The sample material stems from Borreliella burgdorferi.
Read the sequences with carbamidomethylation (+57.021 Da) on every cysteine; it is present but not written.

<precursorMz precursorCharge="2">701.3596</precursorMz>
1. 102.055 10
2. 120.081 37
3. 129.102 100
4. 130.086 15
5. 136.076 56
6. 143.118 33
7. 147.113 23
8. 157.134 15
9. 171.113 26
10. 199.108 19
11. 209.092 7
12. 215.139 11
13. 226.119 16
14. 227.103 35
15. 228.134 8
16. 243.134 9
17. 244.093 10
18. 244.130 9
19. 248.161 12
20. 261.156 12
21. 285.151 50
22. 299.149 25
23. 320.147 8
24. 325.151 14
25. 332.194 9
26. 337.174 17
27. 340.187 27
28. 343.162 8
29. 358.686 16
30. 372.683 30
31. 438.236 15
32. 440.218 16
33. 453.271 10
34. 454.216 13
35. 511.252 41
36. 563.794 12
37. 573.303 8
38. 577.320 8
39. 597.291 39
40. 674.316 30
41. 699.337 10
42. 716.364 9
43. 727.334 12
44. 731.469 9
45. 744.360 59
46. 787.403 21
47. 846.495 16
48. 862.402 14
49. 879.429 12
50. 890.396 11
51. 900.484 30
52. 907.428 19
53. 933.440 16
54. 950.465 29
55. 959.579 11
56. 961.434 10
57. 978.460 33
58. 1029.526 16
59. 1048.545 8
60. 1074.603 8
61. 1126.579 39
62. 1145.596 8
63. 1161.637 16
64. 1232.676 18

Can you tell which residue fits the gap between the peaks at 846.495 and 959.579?
Subtraction gives 113.084, which matches the residue mass of leucine or isoleucine (L/I) (113.084).

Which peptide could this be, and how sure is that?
{"TPKMLFKIS(ph)EK": "95%"}

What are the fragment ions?
102.055 (immonium E), 120.081 (immonium F), 129.102 (y1-H2O), 130.086 (y1-NH3), 147.113 (y1), 171.113 (a2), 199.108 (b2), 563.794 (b9(2+)), 846.495 (b7), 959.579 (b8), 1126.579 (b9)

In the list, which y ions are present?
y1.

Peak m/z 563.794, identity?
m/z 563.794 = b9(2+); the first 9 residues (TPKMLFKIS), charge 2+.

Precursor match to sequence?
Since the calculated m/z is 701.3642, the error works out to -6.6 ppm.

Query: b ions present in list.
b2, b7, b8 and b9.